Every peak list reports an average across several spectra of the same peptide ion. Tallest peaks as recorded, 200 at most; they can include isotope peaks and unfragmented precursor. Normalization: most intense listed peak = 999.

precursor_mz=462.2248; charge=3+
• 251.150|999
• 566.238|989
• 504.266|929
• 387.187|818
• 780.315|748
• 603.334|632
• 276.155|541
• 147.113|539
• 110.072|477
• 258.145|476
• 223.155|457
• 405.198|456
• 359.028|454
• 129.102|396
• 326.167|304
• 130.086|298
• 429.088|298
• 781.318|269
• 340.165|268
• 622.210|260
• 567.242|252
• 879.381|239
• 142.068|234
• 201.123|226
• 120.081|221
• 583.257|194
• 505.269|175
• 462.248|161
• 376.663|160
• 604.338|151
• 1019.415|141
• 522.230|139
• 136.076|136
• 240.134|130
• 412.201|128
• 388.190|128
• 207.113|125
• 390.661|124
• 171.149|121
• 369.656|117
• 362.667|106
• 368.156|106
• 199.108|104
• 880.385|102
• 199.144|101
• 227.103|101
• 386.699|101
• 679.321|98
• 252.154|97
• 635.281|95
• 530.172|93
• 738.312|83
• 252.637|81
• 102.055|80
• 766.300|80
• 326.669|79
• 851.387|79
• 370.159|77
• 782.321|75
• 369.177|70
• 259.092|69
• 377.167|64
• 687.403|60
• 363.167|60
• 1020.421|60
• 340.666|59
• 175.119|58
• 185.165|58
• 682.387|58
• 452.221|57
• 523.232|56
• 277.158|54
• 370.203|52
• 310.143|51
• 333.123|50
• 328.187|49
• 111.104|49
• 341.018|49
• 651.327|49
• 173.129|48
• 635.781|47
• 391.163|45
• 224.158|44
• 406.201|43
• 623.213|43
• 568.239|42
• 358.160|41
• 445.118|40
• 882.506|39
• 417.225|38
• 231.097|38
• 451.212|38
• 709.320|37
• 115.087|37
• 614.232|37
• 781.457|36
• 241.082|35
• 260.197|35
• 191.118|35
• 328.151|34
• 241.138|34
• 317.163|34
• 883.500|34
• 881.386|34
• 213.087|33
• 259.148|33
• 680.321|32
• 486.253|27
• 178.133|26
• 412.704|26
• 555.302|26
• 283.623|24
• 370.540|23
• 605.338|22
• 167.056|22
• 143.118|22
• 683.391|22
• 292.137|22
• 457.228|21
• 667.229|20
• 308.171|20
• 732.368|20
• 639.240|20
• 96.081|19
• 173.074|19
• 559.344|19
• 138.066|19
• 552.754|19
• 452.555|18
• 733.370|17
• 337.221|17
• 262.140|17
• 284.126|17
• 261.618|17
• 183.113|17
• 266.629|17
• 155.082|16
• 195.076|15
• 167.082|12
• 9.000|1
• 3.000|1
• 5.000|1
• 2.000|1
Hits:
#1 HLPCDICVVEEK: firm, 99%
Calculated mass: 1383.6527 Da
Matched intensity: 56%
Cleavages seen: 9 of 11
Taxon: Escherichia coli
Order not shown by the fragments: H1-L2, P3-C4
Peak annotations:
102.055	Imm-E
110.072	Imm-H
129.102	y1-18
130.086	y1-17
147.113	y1
171.149	int. VV-28
199.144	int. VV
223.155	a2
224.158	a2+i
231.097	int. EE-28
241.082	int. EE-18
251.150	b2
252.154	b2+i
252.637	y4^2
258.145	y2-18
259.092	int. EE
259.148	y2-18+i
276.155	y2
277.158	y2+i
283.623	b5^2
284.126	b5^2+i
328.187	int. VVE
340.165	b6^2
340.666	b6^2+i
358.160	int. VEE
387.187	y3-18
388.190	y3-18+i
405.198	y3
406.201	y3+i
451.212	b4
457.228	int. VVEE
486.253	y4-18
504.266	y4
505.269	y4+i
566.238	b5
567.242	b5+i
568.239	b5+2i
603.334	y5
604.338	y5+i
605.338	y5+2i
651.327	a6
679.321	b6
680.321	b6+i

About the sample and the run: Taxonomy: Escherichia coli. Fragmentation used: HCD.